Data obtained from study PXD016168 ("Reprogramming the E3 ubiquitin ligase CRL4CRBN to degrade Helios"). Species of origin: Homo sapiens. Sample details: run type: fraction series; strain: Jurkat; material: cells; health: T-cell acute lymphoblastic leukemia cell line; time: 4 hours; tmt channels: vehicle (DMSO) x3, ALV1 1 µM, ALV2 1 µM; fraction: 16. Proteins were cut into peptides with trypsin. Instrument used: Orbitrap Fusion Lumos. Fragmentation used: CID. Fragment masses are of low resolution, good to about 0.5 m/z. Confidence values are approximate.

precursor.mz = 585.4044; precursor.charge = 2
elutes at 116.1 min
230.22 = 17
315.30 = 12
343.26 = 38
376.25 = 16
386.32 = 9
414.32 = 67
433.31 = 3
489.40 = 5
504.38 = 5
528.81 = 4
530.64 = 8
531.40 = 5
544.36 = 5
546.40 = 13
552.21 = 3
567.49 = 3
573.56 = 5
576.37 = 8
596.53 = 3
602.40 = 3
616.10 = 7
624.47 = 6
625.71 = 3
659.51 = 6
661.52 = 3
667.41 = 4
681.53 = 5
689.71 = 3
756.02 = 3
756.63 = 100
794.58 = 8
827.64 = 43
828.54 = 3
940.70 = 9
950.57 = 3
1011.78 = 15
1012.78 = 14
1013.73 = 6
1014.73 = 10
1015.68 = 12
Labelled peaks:
  376.25 y(1)
  489.40 y(2)
  546.40 y(3)
  659.51 y(4)
  756.63 y(5)
  827.64 y(6)
  343.26 b(1)
  414.32 b(2)
  624.47 b(4)
  681.53 b(5)
  794.58 b(6)
  315.30 a(1)
  386.32 a(2)
  596.53 a(4)
  828.54 y(6) isotope
Peptide: [TMT6plex]-LAPLGLK[TMT6plex]
Probability correct: 99%
Elemental formula: C50[13C]8H102N10[15N]2O12; Bonds covered: 6 of 6; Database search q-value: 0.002